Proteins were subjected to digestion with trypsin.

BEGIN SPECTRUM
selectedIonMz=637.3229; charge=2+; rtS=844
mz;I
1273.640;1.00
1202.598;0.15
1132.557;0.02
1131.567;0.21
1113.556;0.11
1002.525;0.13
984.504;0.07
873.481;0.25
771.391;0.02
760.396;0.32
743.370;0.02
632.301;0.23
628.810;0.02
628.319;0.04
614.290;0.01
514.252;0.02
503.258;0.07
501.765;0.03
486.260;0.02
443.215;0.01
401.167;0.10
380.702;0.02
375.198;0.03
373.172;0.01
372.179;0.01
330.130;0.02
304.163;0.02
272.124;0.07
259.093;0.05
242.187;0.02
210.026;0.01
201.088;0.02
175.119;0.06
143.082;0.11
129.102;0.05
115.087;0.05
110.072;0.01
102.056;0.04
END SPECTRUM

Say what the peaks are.
175.119 y1, 304.163 y2, 375.198 y3, 503.258 y4, 632.301 y5, 760.396 y6, 380.702 y6^2+, 873.481 y7, 1002.525 y8, 501.765 y8^2+, 1131.567 y9, 1202.598 y10, 143.082 b2, 272.124 b3, 401.167 b4, 514.252 b5, 771.391 b7, 614.290 y5-H2O, 743.370 y6-NH3, 984.504 y8-H2O, 1113.556 y9-H2O, 115.087 a2, 373.172 a4, 486.260 a5, 628.319 p-H2O^2+, 628.810 p-NH3^2+, 1273.640 p, 201.088 int AE, 242.187 int LK, 259.093 int EE, 330.130 int AEE, 372.179 int EEL, 443.215 int AEEL, 102.056 immonium E

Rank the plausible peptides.
AAEELKEQAER
Probability: 99%